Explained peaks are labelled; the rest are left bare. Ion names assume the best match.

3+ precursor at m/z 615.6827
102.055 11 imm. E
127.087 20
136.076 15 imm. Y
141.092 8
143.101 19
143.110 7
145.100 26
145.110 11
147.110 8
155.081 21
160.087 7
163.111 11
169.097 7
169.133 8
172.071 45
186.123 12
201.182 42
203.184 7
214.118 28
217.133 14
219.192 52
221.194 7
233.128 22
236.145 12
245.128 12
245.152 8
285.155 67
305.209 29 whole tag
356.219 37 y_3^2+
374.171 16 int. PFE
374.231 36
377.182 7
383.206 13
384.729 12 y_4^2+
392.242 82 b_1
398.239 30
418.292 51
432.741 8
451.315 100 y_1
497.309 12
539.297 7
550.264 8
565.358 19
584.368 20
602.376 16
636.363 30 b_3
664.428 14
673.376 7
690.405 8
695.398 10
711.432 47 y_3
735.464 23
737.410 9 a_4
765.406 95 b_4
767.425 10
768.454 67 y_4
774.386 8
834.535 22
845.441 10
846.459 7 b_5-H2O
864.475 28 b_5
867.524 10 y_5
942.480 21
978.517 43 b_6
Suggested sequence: [+304.2054]-SPFEVNVGPYK[+304.2054] (near certain, 99%)
Modified residues: an iTRAQ 8-plex tag on the N-terminus and an iTRAQ 8-plex tag on K11
Calculated mass: 1844.0294 Da
Bonds covered: 8 of 10
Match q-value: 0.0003
From protein: Putative filamin-A isoform X3 (C7M84_021887, A0A423U897)
Residues: 418-428
Organism: Penaeus vannamei
Order not shown by the fragments: P2-F3, P9-Y10

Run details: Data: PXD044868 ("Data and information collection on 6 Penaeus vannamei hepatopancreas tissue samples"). Sample from Penaeus vannamei. Sample conditions: material: hepatopancreas; treatment: white spot syndrome virus infection; time: 12 h post infection. Enzyme: trypsin. The mass spectrometer was Q Exactive HF.